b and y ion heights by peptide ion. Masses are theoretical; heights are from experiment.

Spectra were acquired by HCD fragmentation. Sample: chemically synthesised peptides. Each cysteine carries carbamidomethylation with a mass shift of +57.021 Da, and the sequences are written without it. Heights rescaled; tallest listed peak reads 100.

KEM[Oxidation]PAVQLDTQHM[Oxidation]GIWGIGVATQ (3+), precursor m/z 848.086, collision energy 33
147.076 100 y1
248.124 79 y2
287.139 2 b5^2
319.161 16 y3
405.180 14 b3
457.244 11 b8^2
475.251 5 y5
573.270 4 b5
588.335 2 y6
645.357 3 y7
672.339 10 b6
697.840 6 b12^2
707.351 2 y13^2
771.358 9 b13^2
799.869 13 b14^2
800.397 17 b7
831.436 2 y8
856.411 31 b15^2
935.959 5 y17^2
949.450 13 b16^2
977.961 35 b17^2
1021.012 4 y19^2
1028.508 4 b9
1034.503 11 b18^2
1063.014 21 b19^2
1112.548 6 b20^2
1148.577 4 y11
1257.614 3 b11
1394.673 3 b12

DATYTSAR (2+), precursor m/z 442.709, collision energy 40
175.119 100 y1
187.071 32 b2
246.156 8 y2
288.119 6 b3
333.188 29 y3
434.236 93 y4
597.299 54 y5
698.347 26 y6

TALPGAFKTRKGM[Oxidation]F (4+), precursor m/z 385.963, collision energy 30
166.086 15 y1
173.092 26 b2
286.176 3 b3
383.229 3 b4
391.236 5 b11^3
410.244 3 b12^3
419.225 100 y11^3
440.250 3 b5
442.245 8 y7^2
456.920 2 y12^3
498.238 1 y4
515.779 9 y8^2
551.297 11 y9^2
579.808 56 y10^2
628.334 86 y11^2
755.387 8 y6
883.482 6 y7
1030.550 2 y8

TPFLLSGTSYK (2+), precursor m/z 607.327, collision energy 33
147.113 52 y1
199.108 33 b2
310.176 11 y2
346.176 48 b3
397.208 15 y3
434.742 1 y8^2
459.260 24 b4
498.256 4 y4
508.277 4 y9^2
555.277 20 y5
556.803 46 y10^2
572.344 7 b5
642.309 70 y6
755.393 100 y7
868.477 68 y8
1015.546 57 y9
1112.599 5 y10

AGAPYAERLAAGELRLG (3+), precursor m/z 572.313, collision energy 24
129.066 10 b2
189.123 1 y2
200.103 16 b3
294.179 1 y5^2
297.156 2 b4
322.690 1 y6^2
345.224 1 y3
358.208 2 y7^2
393.727 1 y8^2
408.704 1 b8^2
458.309 4 y4
460.219 1 b5
465.246 3 b9^2
500.764 7 b10^2
528.320 2 y10^2
531.256 1 b6
536.283 4 b11^2
564.793 1 b12^2
587.351 2 y5
592.841 7 y11^2
628.359 24 y12^2
644.373 9 y6
709.891 27 y13^2
715.410 9 y7
758.418 100 y14^2
763.907 1 b15^2
786.447 2 y8
793.936 5 y15^2
816.400 1 b8
822.447 9 y16^2
899.531 1 y9
929.484 1 b9
1000.521 1 b10
1071.558 1 b11

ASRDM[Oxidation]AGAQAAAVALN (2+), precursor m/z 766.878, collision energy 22
133.061 9 y1
246.145 18 y2
315.178 1 b3
317.182 17 y3
416.250 8 y4
430.204 1 b4
452.701 1 b9^2
487.287 5 y5
488.219 4 b10^2
523.738 17 b11^2
558.325 2 y6
559.256 54 b12^2
577.240 1 b5
608.791 74 b13^2
629.362 2 y7
644.309 100 b14^2
648.277 2 b6
700.851 26 b15^2
705.298 1 b7
757.420 1 y8
776.336 2 b8
828.457 1 y9
885.479 1 y10
904.394 3 b9
956.516 1 y11
975.431 4 b10
1046.468 5 b11
1117.505 8 b12
1216.574 15 b13
1287.611 9 b14
1400.695 1 b15